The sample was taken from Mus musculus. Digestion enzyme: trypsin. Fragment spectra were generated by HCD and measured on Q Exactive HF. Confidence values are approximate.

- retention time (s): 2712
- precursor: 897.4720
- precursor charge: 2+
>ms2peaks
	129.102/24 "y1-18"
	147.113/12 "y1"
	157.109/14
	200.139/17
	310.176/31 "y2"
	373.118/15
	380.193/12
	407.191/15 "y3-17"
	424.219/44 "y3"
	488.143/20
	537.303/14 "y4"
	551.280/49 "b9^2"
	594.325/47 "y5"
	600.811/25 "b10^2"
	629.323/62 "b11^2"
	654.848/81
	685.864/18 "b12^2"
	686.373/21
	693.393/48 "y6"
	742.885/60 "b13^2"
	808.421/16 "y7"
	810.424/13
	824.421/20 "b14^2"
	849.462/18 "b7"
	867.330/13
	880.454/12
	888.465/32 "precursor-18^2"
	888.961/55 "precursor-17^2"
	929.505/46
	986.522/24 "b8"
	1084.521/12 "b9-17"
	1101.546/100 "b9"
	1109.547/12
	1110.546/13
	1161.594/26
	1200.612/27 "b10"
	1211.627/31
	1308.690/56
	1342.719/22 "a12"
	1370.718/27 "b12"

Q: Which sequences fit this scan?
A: RPAIFTYHDVGLNYK (almost certain)

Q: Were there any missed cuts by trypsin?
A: None were missed.